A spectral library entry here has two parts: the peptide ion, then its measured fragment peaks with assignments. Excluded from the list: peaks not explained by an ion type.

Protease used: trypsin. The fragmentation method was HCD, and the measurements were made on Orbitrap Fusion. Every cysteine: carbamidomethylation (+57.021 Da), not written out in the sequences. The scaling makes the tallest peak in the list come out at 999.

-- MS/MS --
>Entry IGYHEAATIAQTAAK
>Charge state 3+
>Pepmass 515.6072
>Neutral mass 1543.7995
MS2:
130.09 = 292 y1-NH3
136.08 = 931 immonium Y
143.12 = 654 a2
147.11 = 530 y1
171.11 = 447 b2
173.09 = 272 int. AT
187.14 = 427 int. TI-CO
200.14 = 514 y2-H2O
201.12 = 371 y2-NH3
215.14 = 284 int. TI
218.15 = 281 y2
390.23 = 314 y4
518.29 = 276 y5
589.33 = 999 y6
742.35 = 253 b7
825.39 = 496 b8-H2O
843.40 = 386 b8
Posterior probability: 99%